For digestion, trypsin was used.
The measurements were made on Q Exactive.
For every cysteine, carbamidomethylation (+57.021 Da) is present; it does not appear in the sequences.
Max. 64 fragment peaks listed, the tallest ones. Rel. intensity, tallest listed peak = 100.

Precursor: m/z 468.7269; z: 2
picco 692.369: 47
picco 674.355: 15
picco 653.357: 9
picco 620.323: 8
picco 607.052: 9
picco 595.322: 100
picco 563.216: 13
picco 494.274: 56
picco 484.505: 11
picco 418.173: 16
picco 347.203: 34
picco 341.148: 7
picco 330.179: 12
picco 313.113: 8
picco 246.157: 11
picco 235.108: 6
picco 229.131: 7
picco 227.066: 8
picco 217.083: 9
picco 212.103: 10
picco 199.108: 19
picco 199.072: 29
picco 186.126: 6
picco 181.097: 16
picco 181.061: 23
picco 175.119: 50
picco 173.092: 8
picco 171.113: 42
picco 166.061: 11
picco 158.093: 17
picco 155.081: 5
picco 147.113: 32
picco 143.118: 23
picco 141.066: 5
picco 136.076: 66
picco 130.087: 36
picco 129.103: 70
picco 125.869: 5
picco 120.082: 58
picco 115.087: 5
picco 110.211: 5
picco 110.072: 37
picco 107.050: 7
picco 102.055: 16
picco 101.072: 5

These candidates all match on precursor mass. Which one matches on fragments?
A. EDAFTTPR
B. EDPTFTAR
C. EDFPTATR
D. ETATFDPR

B = EDPTFTAR.

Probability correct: 99%
Assigned peaks: a1 = 102.055; imm(F) = 120.082; int. TA-H2O = 155.081; y1-NH3 = 158.093; int. PT-CO = 171.113; int. TA = 173.092; y1 = 175.119; int. PT-H2O = 181.097; int. PT = 199.108; a2 = 217.083; b2-H2O = 227.066; y2-NH3 = 229.131; y2 = 246.157; y3-NH3 = 330.179; y3 = 347.203; y4 = 494.274; y5 = 595.322; y6 = 692.369